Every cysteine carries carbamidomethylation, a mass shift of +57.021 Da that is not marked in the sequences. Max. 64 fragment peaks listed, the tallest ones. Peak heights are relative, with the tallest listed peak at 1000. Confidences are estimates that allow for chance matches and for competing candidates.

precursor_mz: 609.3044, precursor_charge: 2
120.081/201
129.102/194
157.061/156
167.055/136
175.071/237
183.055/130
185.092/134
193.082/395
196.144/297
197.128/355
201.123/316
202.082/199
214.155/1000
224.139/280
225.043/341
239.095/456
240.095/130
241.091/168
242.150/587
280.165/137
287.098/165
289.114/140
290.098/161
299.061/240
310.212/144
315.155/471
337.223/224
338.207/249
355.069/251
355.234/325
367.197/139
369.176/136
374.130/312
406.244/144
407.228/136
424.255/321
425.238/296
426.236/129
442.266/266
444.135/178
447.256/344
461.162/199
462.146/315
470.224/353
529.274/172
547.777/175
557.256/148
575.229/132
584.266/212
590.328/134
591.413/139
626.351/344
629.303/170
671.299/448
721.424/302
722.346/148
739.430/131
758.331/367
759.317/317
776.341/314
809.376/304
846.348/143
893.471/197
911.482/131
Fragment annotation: y2 at 193.082; y8 at 776.341; b2 at 242.150; b3 at 355.234; b4 at 442.266; b6 at 626.351; b7 at 739.430; b9 at 911.482; y2-H2O at 175.071; y3-H2O at 289.114; y3-NH3 at 290.098; y5-H2O at 461.162; y5-NH3 at 462.146; y6-NH3 at 575.229; y8-H2O at 758.331; y8-NH3 at 759.317; y9-NH3 at 846.348; b2-H2O at 224.139; b3-H2O at 337.223; b3-NH3 at 338.207; b4-H2O at 424.255; b4-NH3 at 425.238; b7-H2O at 721.424; b9-H2O at 893.471; a2 at 214.155; int(SP) at 185.092; int(IS) at 201.123; int(NS) at 202.082; int(GDN) at 287.098; int(GDNS) at 374.130; int(PSIGD) at 470.224; int(PSIGDN) at 584.266
Call: QIISPSIGDNSS, 0.99
PTMs: none
Chemical formula: C50H84N14O21
Precursor mass error: +0.6 ppm
Matched intensity: 57%
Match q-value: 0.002
Protein match: MARVEL domain-containing protein (CPAR2_807950, G8BB22)
Order not fixed by the main ion series: Q1-I2, P5-S6, G8-D9

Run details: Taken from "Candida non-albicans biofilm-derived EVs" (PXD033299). Organism of origin: Lodderomyces parapsilosis CDC317. Conditions of this sample: strain: CDC 317 (ATCC MYA-4646); material: biofilm-derived extracellular vesicles; medium: RPMI 1640; time: 48 h biofilm; setting: biofilm in roller bottles, 37 °C. Proteins were proteolysed with trypsin. Acquisition instrument: Q Exactive.